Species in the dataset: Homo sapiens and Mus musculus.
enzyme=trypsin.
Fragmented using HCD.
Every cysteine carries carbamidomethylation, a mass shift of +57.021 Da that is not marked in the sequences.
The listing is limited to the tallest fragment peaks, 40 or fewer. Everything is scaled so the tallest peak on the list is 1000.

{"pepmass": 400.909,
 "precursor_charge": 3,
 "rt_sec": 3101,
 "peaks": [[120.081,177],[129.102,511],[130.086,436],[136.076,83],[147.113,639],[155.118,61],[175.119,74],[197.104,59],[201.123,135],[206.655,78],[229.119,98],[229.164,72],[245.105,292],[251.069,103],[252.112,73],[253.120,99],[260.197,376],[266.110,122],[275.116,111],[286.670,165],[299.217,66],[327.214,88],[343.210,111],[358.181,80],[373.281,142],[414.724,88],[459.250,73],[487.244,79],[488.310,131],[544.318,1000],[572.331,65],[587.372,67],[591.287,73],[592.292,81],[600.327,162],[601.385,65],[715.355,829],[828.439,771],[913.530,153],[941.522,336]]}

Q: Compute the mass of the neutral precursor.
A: It is 1199.705 Da, since (m/z − 1.00728) × 3 gives that value.

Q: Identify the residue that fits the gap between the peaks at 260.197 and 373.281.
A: The match is leucine or isoleucine (L/I): gap 113.084, residue mass 113.084.

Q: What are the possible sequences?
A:
#1 LGRICLDILK	99%

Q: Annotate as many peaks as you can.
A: 544.318 [y9²⁺], 828.439 [b7], 147.113 [y1], 129.102 [y1-H2O], 130.086 [y1-NH3], 260.197 [y2], 941.522 [b8], 600.327 [b5], 913.530 [a8], 373.281 [y3], 201.123 [int. LD-CO], 488.310 [y4], 229.119 [int. LD], 327.214 [b3], 414.724 [b7²⁺], 487.244 [int. GRIC], 299.217 [a3], 572.331 [a5], 601.385 [y5]

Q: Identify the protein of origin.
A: Ubiquitin-conjugating enzyme E2 N (UBE2N, P61088, Homo sapiens), residues 83 to 92.

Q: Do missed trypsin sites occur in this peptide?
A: Missed cleavage count: 1; located after R3.